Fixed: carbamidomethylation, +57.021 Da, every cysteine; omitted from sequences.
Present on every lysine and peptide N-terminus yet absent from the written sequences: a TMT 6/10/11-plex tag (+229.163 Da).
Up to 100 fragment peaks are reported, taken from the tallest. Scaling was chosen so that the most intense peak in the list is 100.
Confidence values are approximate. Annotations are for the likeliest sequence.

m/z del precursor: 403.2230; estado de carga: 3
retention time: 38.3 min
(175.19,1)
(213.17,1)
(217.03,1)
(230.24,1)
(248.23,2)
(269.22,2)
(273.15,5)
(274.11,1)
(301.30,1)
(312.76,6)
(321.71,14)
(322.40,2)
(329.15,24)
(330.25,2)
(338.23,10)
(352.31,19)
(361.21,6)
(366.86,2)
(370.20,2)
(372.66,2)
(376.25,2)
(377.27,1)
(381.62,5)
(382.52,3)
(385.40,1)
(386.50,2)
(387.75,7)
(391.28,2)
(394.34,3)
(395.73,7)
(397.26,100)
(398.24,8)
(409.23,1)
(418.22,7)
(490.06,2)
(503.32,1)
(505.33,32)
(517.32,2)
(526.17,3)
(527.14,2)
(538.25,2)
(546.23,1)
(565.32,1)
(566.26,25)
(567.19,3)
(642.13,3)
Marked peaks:
361.21	y2 +WR
418.22	y3 +G
505.33	y4 +S
321.71	y5++ +H
566.26	b4
352.31	b5++ +H
395.73	b6++ +S
517.32	b8++ +GW
370.20	a2
397.26	p-H2O+++
567.19	b4 iso1
Rank 1: PAPAHSGWR - 99%
PTMs: only the fixed ones; Elemental formula: C52[13C]4H83N16[15N]O13; Monoisotopic mass: 1206.6461 Da; Precursor mass error: +0.9 ppm; Matched intensity: 65%; Cleavages seen: 5 of 8; Protein match: Ribonucleases P/MRP protein subunit RPP40 (PAPYR_2022, A0ABQ8URI4); Location: 110-118; Species: Paratrimastix pyriformis; Measured neutral mass: 1206.647 Da; Residues whose order the peaks leave open: P1-A4

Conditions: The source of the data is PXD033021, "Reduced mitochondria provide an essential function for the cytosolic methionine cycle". Sampled organism(s): Paratrimastix pyriformis. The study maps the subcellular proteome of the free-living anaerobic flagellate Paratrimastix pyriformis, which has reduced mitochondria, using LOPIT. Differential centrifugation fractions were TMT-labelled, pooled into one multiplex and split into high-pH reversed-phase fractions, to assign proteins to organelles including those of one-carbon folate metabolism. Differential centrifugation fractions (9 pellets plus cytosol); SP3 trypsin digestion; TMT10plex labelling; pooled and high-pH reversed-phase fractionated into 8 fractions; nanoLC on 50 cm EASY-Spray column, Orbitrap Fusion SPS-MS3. The proteins underwent trypsin digestion. Which instrument and fragmentation? Orbitrap Fusion and CID. Fragments were measured at unit resolution, so match them within 0.5 m/z.